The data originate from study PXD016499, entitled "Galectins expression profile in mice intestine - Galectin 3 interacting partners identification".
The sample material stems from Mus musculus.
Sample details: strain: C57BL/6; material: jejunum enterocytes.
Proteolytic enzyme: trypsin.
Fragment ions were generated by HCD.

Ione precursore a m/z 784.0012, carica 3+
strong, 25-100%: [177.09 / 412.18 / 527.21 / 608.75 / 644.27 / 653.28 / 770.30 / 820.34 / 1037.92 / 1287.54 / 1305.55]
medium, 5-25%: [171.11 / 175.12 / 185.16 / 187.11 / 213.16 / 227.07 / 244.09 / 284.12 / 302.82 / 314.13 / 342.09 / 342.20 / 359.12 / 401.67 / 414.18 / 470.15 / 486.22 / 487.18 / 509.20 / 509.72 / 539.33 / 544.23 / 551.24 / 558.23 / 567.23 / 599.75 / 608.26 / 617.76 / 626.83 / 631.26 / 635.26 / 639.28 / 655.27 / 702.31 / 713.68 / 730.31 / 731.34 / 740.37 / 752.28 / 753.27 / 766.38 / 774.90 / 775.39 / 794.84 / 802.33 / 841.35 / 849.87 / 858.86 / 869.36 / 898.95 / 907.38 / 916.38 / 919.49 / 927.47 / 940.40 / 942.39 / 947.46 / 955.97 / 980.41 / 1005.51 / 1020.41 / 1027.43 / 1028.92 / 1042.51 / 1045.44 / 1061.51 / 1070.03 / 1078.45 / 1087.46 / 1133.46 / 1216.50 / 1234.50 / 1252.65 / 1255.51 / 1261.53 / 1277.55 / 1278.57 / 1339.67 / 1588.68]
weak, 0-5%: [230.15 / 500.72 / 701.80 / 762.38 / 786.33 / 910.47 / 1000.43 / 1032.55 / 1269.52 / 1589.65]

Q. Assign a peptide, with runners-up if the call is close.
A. EFHHGPDPTDTAPGEQDQDVAS
ID confidence: 99%

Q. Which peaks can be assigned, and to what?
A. y2 (177.09); y10 (1045.44); b3 (414.18); b4 (551.24); b5 (608.26); b7 (820.34); b9++ (509.72); b10 (1133.46); b10++ (567.23); b11 (1234.50); b11++ (617.76); b12 (1305.55); b12++ (653.28); b13++ (701.80); b14++ (730.31); b15 (1588.68); b15++ (794.84); b16++ (858.86); b17++ (916.38); b18++ (980.41); b19++ (1037.92); b20++ (1087.46); y10-H2O (1027.43); b7-H2O (802.33); b7-H2O++ (401.67); b9-H2O (1000.43); b9-H2O++ (500.72); b10-H2O++ (558.23); b11-H2O (1216.50); b11-H2O++ (608.75); b12-H2O (1287.54); b12-H2O++ (644.27); b16-H2O++ (849.87); b17-H2O++ (907.38); b19-H2O++ (1028.92); b20-H2O++ (1078.45); a12 (1277.55); int. VA (171.11); int. QD (244.09); int. PGE (284.12); int. DPT (314.13); int. DQD (359.12); int. PGEQ (412.18); int. PTDTA (486.22); int. QDQD (487.18); int. PGEQD (527.21); int. PGEQDQ (655.27)

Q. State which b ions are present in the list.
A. b3, b4, b5, b7, b9, b10, b11, b12, b13, b14, b15, b16, b17, b18, b19 and b20.

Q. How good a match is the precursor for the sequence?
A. Against the calculated m/z of 784.0000, the error is +1.5 ppm.

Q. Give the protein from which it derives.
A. Endoplasmic reticulum resident protein 44 (Erp44, Q9D1Q6), residues 359 to 380.

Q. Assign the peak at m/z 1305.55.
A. m/z 1305.55 is identified as b12, representing the first 12 residues (EFHHGPDPTDTA), charge 1+.